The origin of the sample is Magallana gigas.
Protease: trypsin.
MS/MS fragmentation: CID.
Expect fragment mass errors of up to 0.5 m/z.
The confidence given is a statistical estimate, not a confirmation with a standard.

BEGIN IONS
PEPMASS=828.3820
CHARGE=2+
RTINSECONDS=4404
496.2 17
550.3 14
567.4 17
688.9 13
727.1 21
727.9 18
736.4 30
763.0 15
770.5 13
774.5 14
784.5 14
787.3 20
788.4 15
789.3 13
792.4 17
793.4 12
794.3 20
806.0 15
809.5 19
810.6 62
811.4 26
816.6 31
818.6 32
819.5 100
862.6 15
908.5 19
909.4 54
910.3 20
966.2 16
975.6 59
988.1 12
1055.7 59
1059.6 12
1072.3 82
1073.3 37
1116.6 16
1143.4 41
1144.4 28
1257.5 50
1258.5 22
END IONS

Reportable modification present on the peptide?
No, none to report.

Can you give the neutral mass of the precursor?
In daltons, 1654.749, from (m/z − 1.00728) × 2.

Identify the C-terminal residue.
Lysine [K].

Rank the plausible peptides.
{"IATLNAYDDEMANSK": "confident"}

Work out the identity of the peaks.
496.2 b_5-NH3, 550.3 y_5, 567.4 b_6-NH3, 736.4 y_13^2+, 763.0 y_14-H2O^2+, 794.3 y_7, 819.5 precursor-H2O^2+, 909.4 y_8, 910.3 y_8 13C, 1072.3 y_9, 1073.3 y_9 13C, 1143.4 y_10, 1144.4 y_10 13C, 1257.5 y_11, 1258.5 y_11 13C

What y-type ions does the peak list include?
y5, y7, y8, y9, y10, y11 and y13.

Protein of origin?
Neuronal membrane glycoprotein M6-b (A0A8W8KJ63), residues 261 to 275 (not unique: other genes encoding it, 4).